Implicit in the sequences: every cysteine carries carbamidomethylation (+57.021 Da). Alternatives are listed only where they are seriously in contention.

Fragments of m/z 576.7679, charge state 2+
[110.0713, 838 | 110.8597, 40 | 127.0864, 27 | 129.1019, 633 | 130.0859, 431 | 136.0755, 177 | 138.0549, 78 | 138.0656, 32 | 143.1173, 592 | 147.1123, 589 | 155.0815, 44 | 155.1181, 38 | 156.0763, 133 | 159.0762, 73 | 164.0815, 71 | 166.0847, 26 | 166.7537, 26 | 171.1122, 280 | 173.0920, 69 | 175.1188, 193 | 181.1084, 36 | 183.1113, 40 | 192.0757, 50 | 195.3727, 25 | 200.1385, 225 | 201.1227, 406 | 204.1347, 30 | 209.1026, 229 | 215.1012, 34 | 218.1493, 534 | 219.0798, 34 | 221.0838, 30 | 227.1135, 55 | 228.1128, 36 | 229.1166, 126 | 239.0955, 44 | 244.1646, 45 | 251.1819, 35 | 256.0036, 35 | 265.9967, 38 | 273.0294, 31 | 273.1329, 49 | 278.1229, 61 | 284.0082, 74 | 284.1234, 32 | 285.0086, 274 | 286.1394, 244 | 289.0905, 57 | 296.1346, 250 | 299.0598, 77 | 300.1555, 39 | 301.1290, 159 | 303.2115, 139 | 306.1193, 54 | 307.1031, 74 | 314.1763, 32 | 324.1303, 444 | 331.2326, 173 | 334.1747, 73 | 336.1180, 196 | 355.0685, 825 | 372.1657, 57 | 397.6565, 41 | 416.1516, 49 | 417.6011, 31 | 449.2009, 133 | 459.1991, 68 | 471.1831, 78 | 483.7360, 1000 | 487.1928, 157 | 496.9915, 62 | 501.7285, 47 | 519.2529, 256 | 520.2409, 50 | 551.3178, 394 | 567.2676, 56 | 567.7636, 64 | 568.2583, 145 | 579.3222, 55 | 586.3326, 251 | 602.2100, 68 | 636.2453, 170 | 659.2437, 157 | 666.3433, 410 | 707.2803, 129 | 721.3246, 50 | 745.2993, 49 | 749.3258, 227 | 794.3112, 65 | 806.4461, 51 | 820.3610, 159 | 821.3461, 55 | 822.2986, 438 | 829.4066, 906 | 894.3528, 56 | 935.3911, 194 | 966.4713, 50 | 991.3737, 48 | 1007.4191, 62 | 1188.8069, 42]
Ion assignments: [(147.11, "y1"), (218.15, "y2"), (331.23, "y3"), (551.32, "y5"), (666.34, "y6"), (829.41, "y7"), (966.47, "y8"), (483.74, "y8(2+)"), (519.25, "y9(2+)"), (324.13, "b3"), (487.19, "b4"), (659.24, "b6"), (822.30, "b7"), (935.39, "b8"), (129.10, "y1-H2O"), (130.09, "y1-NH3"), (200.14, "y2-H2O"), (201.12, "y2-NH3"), (306.12, "b3-H2O"), (307.10, "b3-NH3"), (159.08, "a2"), (296.13, "a3"), (459.20, "a4"), (794.31, "a7"), (567.76, "parent-H2O(2+)"), (568.26, "parent-NH3(2+)"), (181.11, "AH-CO internal"), (209.10, "AH internal"), (273.13, "HY-CO internal"), (301.13, "HY internal"), (334.17, "GYL internal"), (336.12, "YDG internal"), (372.17, "AHY internal"), (449.20, "DGYL internal"), (110.07, "immonium H"), (136.08, "immonium Y")]
Candidate: N(deam)AHYDGYLAK (99%)
Precursor error: -3.0 ppm
Share of listed intensity explained: 63%
Cleavages seen: 9 of 9
From protein: Peptidyl-prolyl cis-trans isomerase FKBP7 (FKBP7, Q9Y680)
Residues whose order the peaks leave open: none

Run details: Sample source (organism): Homo sapiens. Peptides were fragmented with HCD.